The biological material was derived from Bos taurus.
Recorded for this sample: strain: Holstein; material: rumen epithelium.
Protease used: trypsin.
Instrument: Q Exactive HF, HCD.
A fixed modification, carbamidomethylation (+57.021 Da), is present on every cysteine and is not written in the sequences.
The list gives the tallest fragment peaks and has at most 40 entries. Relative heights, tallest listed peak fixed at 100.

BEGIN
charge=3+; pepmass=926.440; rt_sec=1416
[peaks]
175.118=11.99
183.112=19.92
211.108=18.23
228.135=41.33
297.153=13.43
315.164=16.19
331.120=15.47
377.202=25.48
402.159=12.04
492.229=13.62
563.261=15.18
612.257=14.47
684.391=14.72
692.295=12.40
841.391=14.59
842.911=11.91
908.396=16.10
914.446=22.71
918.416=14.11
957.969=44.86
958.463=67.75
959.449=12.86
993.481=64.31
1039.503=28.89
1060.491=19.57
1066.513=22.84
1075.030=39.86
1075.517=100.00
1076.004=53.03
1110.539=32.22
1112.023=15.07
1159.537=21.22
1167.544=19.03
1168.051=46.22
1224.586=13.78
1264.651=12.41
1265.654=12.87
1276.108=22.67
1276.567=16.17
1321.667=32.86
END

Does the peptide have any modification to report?
Negative.

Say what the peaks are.
- 211.108: b2-NH3
- 228.135: b2
- 297.153: b3-H2O
- 315.164: b3
- 377.202: y3
- 402.159: int. SENA
- 492.229: y4
- 563.261: y5
- 612.257: b6-NH3
- 914.446: y17^2+
- 918.416: b18^2+
- 957.969: y18^2+
- 958.463: y18^2+ M+1
- 993.481: y19^2+
- 1039.503: y9
- 1066.513: y20-NH3^2+
- 1075.030: y20^2+
- 1110.539: y21^2+
- 1167.544: y22^2+
- 1168.051: y22^2+ M+1
- 1264.651: y11
- 1265.654: y11 M+1
- 1321.667: y12

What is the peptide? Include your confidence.
LNSENAYASGSSFQGPKPLHEADTEK 0.99